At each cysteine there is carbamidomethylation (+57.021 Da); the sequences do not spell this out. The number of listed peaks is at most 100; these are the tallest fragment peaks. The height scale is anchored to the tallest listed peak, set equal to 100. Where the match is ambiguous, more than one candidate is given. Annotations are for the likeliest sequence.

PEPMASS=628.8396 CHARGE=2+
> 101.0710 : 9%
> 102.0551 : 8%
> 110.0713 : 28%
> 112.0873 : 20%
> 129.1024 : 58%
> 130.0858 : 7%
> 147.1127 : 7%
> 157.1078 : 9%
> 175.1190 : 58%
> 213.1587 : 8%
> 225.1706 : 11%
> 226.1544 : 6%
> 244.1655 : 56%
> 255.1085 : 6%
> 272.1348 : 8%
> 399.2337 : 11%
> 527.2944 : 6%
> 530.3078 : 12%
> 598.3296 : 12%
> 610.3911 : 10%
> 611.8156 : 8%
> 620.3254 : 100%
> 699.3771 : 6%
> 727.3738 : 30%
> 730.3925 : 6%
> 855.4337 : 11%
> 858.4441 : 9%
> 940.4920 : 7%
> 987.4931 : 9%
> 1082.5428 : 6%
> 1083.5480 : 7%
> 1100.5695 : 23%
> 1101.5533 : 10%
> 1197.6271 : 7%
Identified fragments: y(1) +R 175.1190; y(4) +QIN 530.3078; y(6) +AE 730.3925; y(7) +Q 858.4441; y(8) +E 987.4931; y(9) +I 1100.5695; b(3) +RIE 399.2337; b(4) +Q 527.2944; b(5) +A 598.3296; b(6) +E 727.3738; b(7) +Q 855.4337; y(1)-H2O 157.1078; y(2)-NH3 272.1348; y(9)-NH3 1083.5480; a(6) 699.3771; precursor-NH3^2+ 620.3254; imm. Q 101.0710; imm. E 102.0551; imm. R-NH3 112.0873
Candidates:
#1 RIEQAEQINR [firm, 99%]
Molecular formula: C51H89N19O18 | Calculated mass: 1255.6633 Da | Matched intensity: 60% | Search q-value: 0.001 | From protein: Mitochondria-eating protein (DPMN_104258, A0A9D4HCR6) | Residues: 22-31 | Precursor neutral mass: 1255.665 Da | Termini: one end was not made by the enzyme

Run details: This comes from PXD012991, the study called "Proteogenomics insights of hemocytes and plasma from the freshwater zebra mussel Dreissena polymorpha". Origin (species): Dreissena polymorpha. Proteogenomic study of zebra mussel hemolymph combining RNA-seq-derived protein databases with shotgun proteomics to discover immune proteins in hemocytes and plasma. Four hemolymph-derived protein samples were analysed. The enzyme used for digestion was trypsin. The instrument was Q Exactive.